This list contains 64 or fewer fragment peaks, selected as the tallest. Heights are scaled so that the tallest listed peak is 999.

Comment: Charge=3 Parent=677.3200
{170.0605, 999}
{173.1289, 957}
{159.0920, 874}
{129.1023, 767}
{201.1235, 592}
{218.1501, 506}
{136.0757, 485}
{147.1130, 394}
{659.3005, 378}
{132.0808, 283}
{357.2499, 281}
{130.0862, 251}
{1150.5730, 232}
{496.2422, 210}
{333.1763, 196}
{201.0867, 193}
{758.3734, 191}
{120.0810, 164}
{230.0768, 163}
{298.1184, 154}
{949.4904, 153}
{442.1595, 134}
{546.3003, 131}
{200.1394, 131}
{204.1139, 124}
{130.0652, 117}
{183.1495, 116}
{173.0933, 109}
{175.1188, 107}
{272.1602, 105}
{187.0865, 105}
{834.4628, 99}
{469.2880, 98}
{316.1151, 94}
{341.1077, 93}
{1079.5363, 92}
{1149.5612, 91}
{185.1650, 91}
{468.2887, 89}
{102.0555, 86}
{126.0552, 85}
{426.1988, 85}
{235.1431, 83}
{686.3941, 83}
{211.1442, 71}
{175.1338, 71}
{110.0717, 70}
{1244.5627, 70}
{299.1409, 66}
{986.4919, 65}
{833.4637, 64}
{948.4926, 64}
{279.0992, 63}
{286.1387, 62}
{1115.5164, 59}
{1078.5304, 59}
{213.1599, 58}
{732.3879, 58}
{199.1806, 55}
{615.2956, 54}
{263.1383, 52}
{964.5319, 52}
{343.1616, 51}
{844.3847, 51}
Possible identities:
  WQDN[Deamidated]IKEEDIVYYDAK (confidence 80%)
  WQDNIKEEDIVYYDAK as its M+1 isotope (confidence 20%)
Protein: Voltage-dependent calcium channel subunit alpha-2/delta-2 (CACNA2D2, Q9NY47)
Residues: 150-165
Species: Homo sapiens
Observed mass: 2028.938 Da
Assignments (first sequence): 147.1130 = y1; 218.1501 = y2; 333.1763 = y3; 496.2422 = y4; 659.3005 = y5; 758.3734 = y6; 986.4919 = y8; 1115.5164 = y9; 1244.5627 = y10; 615.2956 = y15³⁺; 129.1023 = y1-H2O; 130.0862 = y1-NH3; 200.1394 = y2-H2O; 201.1235 = y2-NH3; 298.1184 = b2-NH3; 442.1595 = internal-YYD; 102.0555 = immonium E; 136.0757 = immonium Y; 159.0920 = immonium W

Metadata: Source species: Homo sapiens. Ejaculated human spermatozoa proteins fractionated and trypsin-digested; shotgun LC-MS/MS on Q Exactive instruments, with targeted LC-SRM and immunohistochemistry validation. The sample: material: ejaculated spermatozoa. Protease: trypsin. Fragmentation = HCD.